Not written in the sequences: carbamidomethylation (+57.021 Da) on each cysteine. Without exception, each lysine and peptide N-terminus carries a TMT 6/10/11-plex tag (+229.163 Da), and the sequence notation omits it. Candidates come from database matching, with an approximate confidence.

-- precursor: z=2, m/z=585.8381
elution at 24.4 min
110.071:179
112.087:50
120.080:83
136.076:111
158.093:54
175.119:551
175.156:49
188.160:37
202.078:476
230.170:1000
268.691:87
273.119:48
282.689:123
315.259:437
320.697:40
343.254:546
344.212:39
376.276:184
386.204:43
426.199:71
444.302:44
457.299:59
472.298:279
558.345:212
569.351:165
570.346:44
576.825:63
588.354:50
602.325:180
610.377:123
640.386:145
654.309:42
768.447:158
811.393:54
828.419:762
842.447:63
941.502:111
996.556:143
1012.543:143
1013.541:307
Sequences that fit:
1) LPEAQLDR (0.98)
PTMs: only the fixed ones | Chemical formula: C48[13C]4H88N13[15N]O16 | Explained intensity: 60% | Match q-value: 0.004 | Observed mass: 1169.662 Da | Order taken from the database: P2-E3, L6-D7
Peaks accounted for: 112.087 R-NH3 immonium; 158.093 y1-NH3; 175.119 y1; 230.170 cleaved tag; 273.119 y2-NH3; 315.259 a1; 343.254 b1; 386.204 y3-NH3; 426.199 int. PEAQ; 569.351 b3; 602.325 y5; 640.386 b4; 654.309 int. PEAQLD; 768.447 b5; 811.393 y7-NH3; 828.419 y7; 996.556 b7

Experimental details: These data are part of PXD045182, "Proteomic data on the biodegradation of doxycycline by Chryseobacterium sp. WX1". Material from Chryseobacterium sp. P567 was analysed. A doxycycline-degrading bacterium, Chryseobacterium sp. WX1, was studied to understand the molecular basis of doxycycline degradation. Cells were grown in triplicate in degradation medium with or without doxycycline (50 mg/L) for 24 h, and proteomes were compared by TMT-labelled quantitative proteomics, with the pooled TMT sample fractionated into 14 runs. The sample: strain: WX1; material: cells; time: 24 h; medium: doxycycline degradation medium. Digested with trypsin. Note that the data were acquired on Orbitrap Exploris 480 with HCD fragmentation.